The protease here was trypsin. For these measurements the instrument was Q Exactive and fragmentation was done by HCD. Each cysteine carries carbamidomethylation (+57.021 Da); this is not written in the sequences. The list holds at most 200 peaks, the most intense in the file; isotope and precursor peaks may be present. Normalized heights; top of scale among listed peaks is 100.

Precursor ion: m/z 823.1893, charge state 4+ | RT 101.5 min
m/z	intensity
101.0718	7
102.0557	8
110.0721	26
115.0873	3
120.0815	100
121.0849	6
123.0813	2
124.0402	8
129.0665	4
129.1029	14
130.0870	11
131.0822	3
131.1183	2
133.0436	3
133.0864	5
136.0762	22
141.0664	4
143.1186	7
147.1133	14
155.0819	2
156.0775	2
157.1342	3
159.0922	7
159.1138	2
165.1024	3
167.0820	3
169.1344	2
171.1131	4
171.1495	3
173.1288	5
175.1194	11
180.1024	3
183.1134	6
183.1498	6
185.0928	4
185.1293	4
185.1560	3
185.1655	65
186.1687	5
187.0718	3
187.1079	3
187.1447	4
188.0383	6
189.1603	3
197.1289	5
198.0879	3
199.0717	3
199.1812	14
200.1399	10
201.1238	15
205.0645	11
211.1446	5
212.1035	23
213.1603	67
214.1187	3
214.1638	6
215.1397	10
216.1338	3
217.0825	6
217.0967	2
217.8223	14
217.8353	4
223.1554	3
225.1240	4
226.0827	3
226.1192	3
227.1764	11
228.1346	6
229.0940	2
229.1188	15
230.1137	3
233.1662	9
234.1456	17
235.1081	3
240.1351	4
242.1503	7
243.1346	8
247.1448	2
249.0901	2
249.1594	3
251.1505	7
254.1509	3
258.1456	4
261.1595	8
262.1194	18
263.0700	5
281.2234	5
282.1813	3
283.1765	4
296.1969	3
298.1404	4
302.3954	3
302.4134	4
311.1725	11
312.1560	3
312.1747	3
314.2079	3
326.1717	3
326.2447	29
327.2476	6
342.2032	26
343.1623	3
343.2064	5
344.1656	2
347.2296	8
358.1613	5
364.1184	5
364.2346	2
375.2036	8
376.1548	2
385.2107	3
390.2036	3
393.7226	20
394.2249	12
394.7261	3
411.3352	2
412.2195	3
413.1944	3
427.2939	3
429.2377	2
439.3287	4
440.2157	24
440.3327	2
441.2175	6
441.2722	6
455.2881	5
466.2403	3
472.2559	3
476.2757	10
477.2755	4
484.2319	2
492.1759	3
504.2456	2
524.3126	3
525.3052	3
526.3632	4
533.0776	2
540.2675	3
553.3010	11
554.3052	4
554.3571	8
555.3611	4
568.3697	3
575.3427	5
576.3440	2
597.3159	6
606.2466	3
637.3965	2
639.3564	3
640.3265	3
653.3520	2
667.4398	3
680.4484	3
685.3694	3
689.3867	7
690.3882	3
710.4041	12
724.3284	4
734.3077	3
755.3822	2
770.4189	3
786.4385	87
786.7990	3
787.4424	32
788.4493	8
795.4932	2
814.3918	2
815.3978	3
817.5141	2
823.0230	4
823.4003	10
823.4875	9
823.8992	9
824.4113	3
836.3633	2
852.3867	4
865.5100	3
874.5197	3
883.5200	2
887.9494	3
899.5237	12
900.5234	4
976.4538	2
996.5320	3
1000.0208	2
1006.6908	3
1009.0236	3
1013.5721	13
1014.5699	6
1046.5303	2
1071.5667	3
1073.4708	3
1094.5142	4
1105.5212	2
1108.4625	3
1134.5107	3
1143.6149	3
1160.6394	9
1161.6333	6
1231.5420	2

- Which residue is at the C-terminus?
  Lysine (K).

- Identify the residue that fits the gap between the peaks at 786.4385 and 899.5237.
  The gap comes to 113.0852. The residue that fits is leucine or isoleucine (L/I), residue mass 113.0841.

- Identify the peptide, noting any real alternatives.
  - LVLLDLSEGTK(gg)GATM(ox)DLEIFNLPNVEISK (prob. 99%)

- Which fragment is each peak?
  101.0718 -> internal-GA-CO | 102.0557 -> immonium E | 120.0815 -> immonium F | 121.0849 -> immonium F M+1 | 129.0665 -> internal-GA | 129.1029 -> y1-H2O | 130.0870 -> y1-NH3 | 147.1133 -> y1 | 173.1288 -> internal-LS-CO | 183.1134 -> internal-LS-H2O | 183.1498 -> internal-LP-CO | 185.1655 -> a2 | 186.1687 -> a2 M+1 | 187.0718 -> internal-EG | 199.0717 -> internal-SE-H2O | 199.1812 -> internal-LL-CO | 200.1399 -> internal-NL-CO | 201.1238 -> internal-LS | 211.1446 -> internal-LP | 212.1035 -> internal-PN | 213.1603 -> b2 | 214.1187 -> internal-NV | 214.1638 -> b2 M+1 | 215.1397 -> internal-LE-CO | 216.1338 -> y2-H2O | 217.0825 -> internal-SE | 225.1240 -> internal-LE-H2O | 227.1764 -> internal-LL | 228.1346 -> internal-NL | 229.1188 -> internal-LD | 230.1137 -> internal-GAT | 233.1662 -> internal-IF-CO | 234.1456 -> y2 | 243.1346 -> internal-LE | 249.0901 -> internal-TM(ox) | 261.1595 -> internal-IF | 262.1194 -> internal-FN | 263.0700 -> internal-M(ox)D | 311.1725 -> internal-PNV | 312.1747 -> internal-PNV M+1 | 326.2447 -> b3 | 327.2476 -> b3 M+1 | 342.2032 -> internal-LLD | 343.1623 -> internal-NVE | 343.2064 -> internal-LLD M+1 | 347.2296 -> y3 | 358.1613 -> internal-DLE | 364.1184 -> internal-TM(ox)D | 375.2036 -> internal-IFN | 376.1548 -> internal-M(ox)DL | 385.2107 -> y7-NH3++ | 390.2036 -> internal-EIF | 393.7226 -> y7++ | 394.2249 -> y7++ M+1 | 394.7261 -> y7++ M+2 | 411.3352 -> a4 | 429.2377 -> internal-LDLS | 439.3287 -> b4 | 440.2157 -> internal-PNVE | 441.2175 -> internal-PNVE M+1 | 441.2722 -> internal-VLLD | 455.2881 -> internal-LLDL | 472.2559 -> internal-TK(gg)GA | 476.2757 -> y4 | 477.2755 -> y4 M+1 | 504.2456 -> internal-EIFN | 526.3632 -> a5 | 553.3010 -> internal-PNVEI | 554.3052 -> internal-PNVEI M+1 | 554.3571 -> b5 | 555.3611 -> b5 M+1 | 575.3427 -> y5 | 576.3440 -> y5 M+1 | 667.4398 -> b6 | 689.3867 -> y6 | 690.3882 -> y6 M+1 | 786.4385 -> y7 | 787.4424 -> y7 M+1 | 788.4493 -> y7 M+2 | 865.5100 -> b8-H2O | 883.5200 -> b8 | 887.9494 -> b16++ | 899.5237 -> y8 | 900.5234 -> y8 M+1 | 996.5320 -> y9-NH3 | 1009.0236 -> b18++ | 1013.5721 -> y9 | 1014.5699 -> y9 M+1 | 1143.6149 -> y10-NH3 | 1160.6394 -> y10 | 1161.6333 -> y10 M+1

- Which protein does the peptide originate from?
  Ubiquitin-conjugating enzyme E2 variant 3 (UEVLD, Q8IX04), residues 210 to 238.

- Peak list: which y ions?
  y1, y2, y3, y4, y5, y6, y7, y8, y9 and y10.

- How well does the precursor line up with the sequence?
  The m/z should be 823.1864 in theory, so the error is +3.6 ppm.